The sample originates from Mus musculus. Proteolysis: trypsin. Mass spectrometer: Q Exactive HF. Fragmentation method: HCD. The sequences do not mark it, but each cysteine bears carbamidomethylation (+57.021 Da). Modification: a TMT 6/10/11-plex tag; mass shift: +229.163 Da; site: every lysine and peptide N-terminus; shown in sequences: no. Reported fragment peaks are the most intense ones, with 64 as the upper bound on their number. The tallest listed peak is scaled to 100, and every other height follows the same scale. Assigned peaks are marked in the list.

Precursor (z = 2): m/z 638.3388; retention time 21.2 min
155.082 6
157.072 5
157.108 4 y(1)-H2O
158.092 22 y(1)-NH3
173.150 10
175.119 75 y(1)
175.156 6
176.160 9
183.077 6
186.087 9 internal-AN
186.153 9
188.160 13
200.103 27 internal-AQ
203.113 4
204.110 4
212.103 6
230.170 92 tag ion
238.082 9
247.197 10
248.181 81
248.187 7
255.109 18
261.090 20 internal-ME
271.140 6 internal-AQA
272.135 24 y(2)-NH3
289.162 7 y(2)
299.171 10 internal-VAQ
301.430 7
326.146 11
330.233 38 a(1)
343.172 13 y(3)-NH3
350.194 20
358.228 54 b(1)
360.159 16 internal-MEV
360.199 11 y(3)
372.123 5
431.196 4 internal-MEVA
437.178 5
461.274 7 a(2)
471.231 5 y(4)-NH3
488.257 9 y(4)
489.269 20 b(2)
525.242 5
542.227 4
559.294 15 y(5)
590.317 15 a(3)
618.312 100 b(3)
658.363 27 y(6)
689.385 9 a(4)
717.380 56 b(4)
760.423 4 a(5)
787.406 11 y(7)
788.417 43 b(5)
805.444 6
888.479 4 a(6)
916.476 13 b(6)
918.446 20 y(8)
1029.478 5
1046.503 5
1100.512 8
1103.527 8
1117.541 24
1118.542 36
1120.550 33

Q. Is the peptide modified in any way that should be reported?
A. No, none to report.

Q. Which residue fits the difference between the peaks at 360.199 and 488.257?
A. Observed 128.058, residue mass 128.059, matched to glutamine (Q).

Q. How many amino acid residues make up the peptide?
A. Residue count: 9.

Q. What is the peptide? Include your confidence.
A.
- QMEVAQANR	0.99

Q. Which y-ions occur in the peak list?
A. y1, y2, y3, y4, y5, y6, y7 and y8.

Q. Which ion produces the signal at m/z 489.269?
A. m/z 489.269 is due to b(2), that is, the first 2 residues (QM), charge 1+.

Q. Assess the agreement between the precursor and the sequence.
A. The mass error is +2.1 ppm, as the calculated m/z is 638.3375.